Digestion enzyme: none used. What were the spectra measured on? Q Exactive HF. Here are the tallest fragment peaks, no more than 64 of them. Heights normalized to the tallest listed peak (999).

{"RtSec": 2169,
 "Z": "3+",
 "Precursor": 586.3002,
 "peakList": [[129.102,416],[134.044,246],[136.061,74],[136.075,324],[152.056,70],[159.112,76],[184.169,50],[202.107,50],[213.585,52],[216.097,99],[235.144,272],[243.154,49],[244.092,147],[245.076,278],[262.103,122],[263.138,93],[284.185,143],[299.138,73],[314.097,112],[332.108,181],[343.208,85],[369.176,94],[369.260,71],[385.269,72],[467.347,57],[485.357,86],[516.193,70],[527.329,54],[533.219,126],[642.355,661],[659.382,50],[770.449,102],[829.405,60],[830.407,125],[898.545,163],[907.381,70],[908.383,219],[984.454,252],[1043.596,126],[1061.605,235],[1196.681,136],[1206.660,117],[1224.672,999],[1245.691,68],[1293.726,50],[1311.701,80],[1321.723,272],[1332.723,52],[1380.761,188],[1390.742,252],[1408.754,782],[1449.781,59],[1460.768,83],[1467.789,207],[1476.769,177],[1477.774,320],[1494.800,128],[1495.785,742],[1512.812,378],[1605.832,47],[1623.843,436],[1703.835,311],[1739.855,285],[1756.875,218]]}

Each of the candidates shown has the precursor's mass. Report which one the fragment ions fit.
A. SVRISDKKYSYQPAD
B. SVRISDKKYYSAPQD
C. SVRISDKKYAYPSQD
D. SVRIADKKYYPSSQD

The answer is D.

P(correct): 99%
Explained peaks:
134.044	y1
262.103	y2
533.219	y5
343.208	b3
527.329	b5
642.355	b6
770.449	b7
898.545	b8
1061.605	b9
1224.672	b10
1321.723	b11
1408.754	b12
1495.785	b13
1623.843	b14
244.092	y2-18
245.076	y2-17
332.108	y3-17
516.193	y5-17
1043.596	b9-18
1206.660	b10-18
1390.742	b12-18
1477.774	b13-18
1605.832	b14-18
159.112	a2
1196.681	a10
1293.726	a11
1380.761	a12
1467.789	a13
1756.875	p
216.097	internal SQ
369.260	internal VRI
136.075	imm. Y